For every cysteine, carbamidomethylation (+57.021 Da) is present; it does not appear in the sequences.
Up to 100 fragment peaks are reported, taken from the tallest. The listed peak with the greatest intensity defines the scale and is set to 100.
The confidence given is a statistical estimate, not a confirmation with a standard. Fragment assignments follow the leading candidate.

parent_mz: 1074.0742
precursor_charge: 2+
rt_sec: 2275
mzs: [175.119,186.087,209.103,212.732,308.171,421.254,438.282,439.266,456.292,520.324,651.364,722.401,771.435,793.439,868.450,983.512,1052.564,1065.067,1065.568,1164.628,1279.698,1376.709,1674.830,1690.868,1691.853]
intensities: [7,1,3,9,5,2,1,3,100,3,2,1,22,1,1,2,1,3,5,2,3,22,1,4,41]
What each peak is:
175.119,y1
209.103,b2
308.171,b3
421.254,b4
438.282,y4-H2O
439.266,y4-NH3
456.292,y4
520.324,b5
651.364,b6
722.401,b7
771.435,y7
793.439,b8
868.450,y8-H2O
983.512,y9
1065.067,precursor-H2O²⁺
1065.568,precursor-NH3²⁺
1164.628,b11
1376.709,b13
1674.830,b16-NH3
1691.853,b16
Sequence: AHVIVMAATNRPN[+0.9840]SIDPALR - 99%
Mods: deamidation on N13 | Chemical formula: C92H155N29O28S | Calculated monoisotopic mass: 2146.1317 Da | Precursor mass error: +1.0 ppm | Explained intensity: 93% | Cleavages seen: 11 of 19 | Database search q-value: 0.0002 | Measured neutral mass: 2146.134 Da | Residues the ladder does not order: A1-H2, T9-R11, P12-N13, S14-D16, P17-L19

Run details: Experimental condition: material: SDS-PAGE gel band of immunoprecipitate; treatment: immunoprecipitation with monoclonal antibody; extract: antibody pull-down, in-gel digest. Digestion was done with trypsin. Fragmented using HCD.